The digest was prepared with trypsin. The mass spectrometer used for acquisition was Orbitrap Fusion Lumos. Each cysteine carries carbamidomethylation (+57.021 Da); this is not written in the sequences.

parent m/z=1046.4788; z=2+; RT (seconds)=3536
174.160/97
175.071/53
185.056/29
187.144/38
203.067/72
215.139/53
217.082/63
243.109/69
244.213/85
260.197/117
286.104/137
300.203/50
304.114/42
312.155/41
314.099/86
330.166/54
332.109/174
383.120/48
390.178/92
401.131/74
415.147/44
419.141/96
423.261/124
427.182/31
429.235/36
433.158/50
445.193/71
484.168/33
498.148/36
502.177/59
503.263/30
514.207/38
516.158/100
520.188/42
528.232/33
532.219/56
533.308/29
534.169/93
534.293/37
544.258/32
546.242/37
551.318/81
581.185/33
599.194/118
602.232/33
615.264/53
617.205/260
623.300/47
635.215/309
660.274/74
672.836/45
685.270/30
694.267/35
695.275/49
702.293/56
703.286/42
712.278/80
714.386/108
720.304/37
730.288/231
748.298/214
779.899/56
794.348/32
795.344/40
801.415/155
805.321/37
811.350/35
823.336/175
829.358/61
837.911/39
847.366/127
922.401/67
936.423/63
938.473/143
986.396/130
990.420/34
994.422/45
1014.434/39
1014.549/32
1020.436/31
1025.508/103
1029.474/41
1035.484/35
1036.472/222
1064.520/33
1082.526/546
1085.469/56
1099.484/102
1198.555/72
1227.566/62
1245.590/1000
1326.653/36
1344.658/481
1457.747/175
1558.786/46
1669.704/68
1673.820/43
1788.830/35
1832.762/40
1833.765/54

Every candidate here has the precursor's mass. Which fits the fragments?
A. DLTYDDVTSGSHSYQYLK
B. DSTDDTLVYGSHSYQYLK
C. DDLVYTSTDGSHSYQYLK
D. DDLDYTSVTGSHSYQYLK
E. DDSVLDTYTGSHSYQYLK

B, peptide DSTDDTLVYGSHSYQYLK. Matched b and y ions per candidate: 11 for A, 26 for B, 11 for C, 10 for D and 10 for E.

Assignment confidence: confident
Annotation: 175.071 a2, 185.056 b2-H2O, 187.144 internal TL-CO, 203.067 b2, 215.139 internal TL, 217.082 internal TD, 260.197 y2, 286.104 b3-H2O, 304.114 b3, 312.155 internal DTL-H2O, 314.099 internal TDD-H2O, 330.166 internal DTL, 332.109 internal TDD, 401.131 b4-H2O, 419.141 b4, 423.261 y3, 429.235 internal DTLV, 433.158 internal TDDT, 445.193 internal DDTL, 516.158 b5-H2O, 533.308 y4-H2O, 534.169 b5, 534.293 y4-NH3, 551.318 y4, 617.205 b6-H2O, 623.300 y10++, 635.215 b6, 672.836 y11++, 714.386 y5, 720.304 a7, 730.288 b7-H2O, 748.298 b7, 779.899 y13++, 801.415 y6, 829.358 b8-H2O, 847.366 b8, 938.473 y7, 1025.508 y8, 1064.520 y9-H2O, 1082.526 y9, 1245.590 y10, 1326.653 y11-H2O, 1344.658 y11, 1457.747 y12, 1558.786 y13, 1669.704 b15, 1673.820 y14, 1788.830 y15, 1832.762 b16, 1833.765 b16 13C